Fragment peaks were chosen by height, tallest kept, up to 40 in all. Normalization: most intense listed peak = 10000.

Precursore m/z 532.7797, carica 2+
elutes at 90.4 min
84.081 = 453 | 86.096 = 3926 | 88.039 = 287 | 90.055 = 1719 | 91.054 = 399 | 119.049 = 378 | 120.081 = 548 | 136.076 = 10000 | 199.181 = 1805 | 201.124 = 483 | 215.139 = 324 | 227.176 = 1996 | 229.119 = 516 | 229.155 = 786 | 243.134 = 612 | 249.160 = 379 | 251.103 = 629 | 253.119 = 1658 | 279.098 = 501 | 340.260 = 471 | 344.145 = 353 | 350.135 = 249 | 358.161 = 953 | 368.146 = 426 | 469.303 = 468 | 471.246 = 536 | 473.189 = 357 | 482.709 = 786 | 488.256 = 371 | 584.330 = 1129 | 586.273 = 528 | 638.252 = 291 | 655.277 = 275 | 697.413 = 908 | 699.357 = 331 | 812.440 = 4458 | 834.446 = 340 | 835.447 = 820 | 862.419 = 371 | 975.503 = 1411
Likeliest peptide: ILLEDIDYA - confident
Theoretical neutral mass: 1063.5437 Da
Error: +1.0 ppm
Share of listed intensity explained: 84%
Protein match: Midasin (MDN1, Q9NU22)
Organism: Homo sapiens
Order not shown by the fragments: none
Marked peaks: immonium L/I = 86.096 | immonium D = 88.039 | y1 = 90.055 | immonium Y = 136.076 | a2 = 199.181 | int(DI-CO) = 201.124 | int(LE-CO) = 215.139 | b2 = 227.176 | int(DI) = 229.119 | int(LE) = 243.134 | int(DY-CO) = 251.103 | y2 = 253.119 | int(DY) = 279.098 | b3 = 340.260 | int(DID) = 344.145 | y3-H2O = 350.135 | int(LED) = 358.161 | y3 = 368.146 | b4 = 469.303 | int(LLED) = 471.246 | int(EDID) = 473.189 | b5 = 584.330 | b6 = 697.413 | b7 = 812.440 | b8 = 975.503

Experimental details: Sampled organism(s): Homo sapiens. The sample: run type: fraction series; strain: SK-N-MC expressing HLA-A*02:01; material: cells; health: Ewing sarcoma; treatment: interferon gamma; dose: 100 IU/mL; time: 24 h; extract: HLA class I peptides (bb7.2 immunoprecipitation); fraction: 5. Which protease was used? None; the peptides were measured undigested. Fragmentation: HCD; instrument: Orbitrap Fusion.